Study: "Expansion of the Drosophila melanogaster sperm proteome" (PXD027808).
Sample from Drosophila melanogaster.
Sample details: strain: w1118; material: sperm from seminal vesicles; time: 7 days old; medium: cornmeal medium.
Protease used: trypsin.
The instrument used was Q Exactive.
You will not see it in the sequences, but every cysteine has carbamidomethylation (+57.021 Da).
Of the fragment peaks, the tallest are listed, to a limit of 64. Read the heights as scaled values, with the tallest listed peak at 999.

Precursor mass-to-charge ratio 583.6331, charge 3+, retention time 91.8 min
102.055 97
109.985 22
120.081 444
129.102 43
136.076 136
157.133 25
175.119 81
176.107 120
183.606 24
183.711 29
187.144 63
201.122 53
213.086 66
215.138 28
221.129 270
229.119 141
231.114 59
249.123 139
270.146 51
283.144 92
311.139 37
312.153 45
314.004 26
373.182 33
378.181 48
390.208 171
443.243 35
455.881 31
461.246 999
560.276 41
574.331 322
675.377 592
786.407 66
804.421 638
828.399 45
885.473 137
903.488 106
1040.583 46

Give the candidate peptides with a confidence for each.
* FTFYSSIVETLANTR [0.99]

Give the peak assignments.
y1 175.119; y3 390.208; y4 461.246; y5 574.331; y6 675.377; y7 804.421; y8 903.488; b2 249.123; y3-NH3 373.182; y7-H2O 786.407; y8-H2O 885.473; b2-H2O 231.114; b3-H2O 378.181; b7-H2O 828.399; a2 221.129; internal TL-CO 187.144; internal SI 201.122; internal TL 215.138; internal VE 229.119; internal FY-CO 283.144; internal FY 311.139; immonium E 102.055; immonium F 120.081; immonium Y 136.076

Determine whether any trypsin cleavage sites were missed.
No, none.